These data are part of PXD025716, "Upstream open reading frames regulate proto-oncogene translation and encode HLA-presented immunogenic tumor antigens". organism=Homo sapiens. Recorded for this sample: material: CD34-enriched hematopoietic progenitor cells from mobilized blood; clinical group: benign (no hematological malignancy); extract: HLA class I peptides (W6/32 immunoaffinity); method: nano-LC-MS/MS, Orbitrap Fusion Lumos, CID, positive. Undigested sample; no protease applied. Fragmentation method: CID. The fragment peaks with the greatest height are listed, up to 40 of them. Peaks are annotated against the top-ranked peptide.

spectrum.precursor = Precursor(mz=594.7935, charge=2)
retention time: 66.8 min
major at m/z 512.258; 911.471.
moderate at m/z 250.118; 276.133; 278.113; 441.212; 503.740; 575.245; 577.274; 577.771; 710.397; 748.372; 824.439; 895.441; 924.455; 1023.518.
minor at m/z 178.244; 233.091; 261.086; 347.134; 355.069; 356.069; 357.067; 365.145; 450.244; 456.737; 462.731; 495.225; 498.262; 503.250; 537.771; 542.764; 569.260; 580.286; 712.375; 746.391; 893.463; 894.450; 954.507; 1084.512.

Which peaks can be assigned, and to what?
y3 +FQF (441.212), y5 +IR (710.397), y6 +N (824.439), y7 +S (911.471), y8(2+) +Y (537.771), b2 +NY (278.113), b3 +S (365.145), b6 +NIR (748.372), b7 +F (895.441), b8(2+) +Q (512.258), y2-H2O (276.133), y4-NH3 (580.286), y7-H2O (893.463), y7-NH3 (894.450), b2-NH3 (261.086), b3-H2O (347.134), b5-NH3 (575.245), b8-H2O(2+) (503.250), b8-NH3(2+) (503.740), a2 (250.118)

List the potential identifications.
NYSNIRFQF 99%